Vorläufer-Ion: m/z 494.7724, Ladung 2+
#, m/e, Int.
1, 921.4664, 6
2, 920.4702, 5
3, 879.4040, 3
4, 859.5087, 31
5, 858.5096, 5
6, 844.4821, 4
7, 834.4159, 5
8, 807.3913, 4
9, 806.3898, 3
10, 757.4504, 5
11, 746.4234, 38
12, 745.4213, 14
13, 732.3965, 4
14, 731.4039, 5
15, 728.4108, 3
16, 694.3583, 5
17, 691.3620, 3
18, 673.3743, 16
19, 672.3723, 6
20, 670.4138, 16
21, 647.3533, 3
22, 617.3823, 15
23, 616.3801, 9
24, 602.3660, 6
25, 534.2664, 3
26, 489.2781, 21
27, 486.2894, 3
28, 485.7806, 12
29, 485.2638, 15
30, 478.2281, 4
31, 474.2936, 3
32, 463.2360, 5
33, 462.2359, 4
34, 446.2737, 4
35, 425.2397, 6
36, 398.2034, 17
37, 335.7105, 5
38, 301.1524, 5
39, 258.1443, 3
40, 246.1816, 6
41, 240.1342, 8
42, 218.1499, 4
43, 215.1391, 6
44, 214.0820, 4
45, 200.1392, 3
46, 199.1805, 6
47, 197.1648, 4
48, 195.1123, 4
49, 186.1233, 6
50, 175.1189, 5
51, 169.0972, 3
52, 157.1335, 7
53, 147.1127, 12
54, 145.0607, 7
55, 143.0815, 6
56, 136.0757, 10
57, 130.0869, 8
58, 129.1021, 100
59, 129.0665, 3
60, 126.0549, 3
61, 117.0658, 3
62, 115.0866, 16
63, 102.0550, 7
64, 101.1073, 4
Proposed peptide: SGSSPVLDVK
Conf.: 90%
Formula: C42H73N11O16; Monoisotopic mass: 987.5237 Da; Intensity explained: 31%; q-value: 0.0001; From protein: Cytidyltransferase-related domain protein (Amuc_1591, B2ULM4); Protein's organism: Akkermansia muciniphila; Measured neutral mass: 987.530 Da
Assignments:
m/z 101.1073: immonium K
m/z 117.0658: a2
m/z 129.1021: y1-H2O
m/z 130.0869: y1-NH3
m/z 145.0607: b2
m/z 147.1127: y1
m/z 214.0820: b3-H2O
m/z 246.1816: y2
m/z 335.7105: y6++
m/z 474.2936: y4
m/z 670.4138: y6
m/z 757.4504: y7
m/z 844.4821: y8
Likely co-fragmented peptide: AGYKNICEIGKER/3 at m/z 494.26, with b2 129.0665, y1 175.1189, y4 489.2781, b5 534.2664, y5 602.3660, b6 647.3533, y6 731.4039, y7 834.4159, b8 879.4040

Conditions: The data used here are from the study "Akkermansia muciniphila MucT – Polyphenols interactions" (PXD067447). Sample: Akkermansia muciniphila ATCC BAA-835. Recorded for this sample: strain: MucT (ATCC BAA-835); material: cells; medium: basal medium; treatment: vehicle control; time: 21 h. Proteolysis was carried out with trypsin. Note that the data were acquired on Orbitrap Exploris 480 with HCD fragmentation.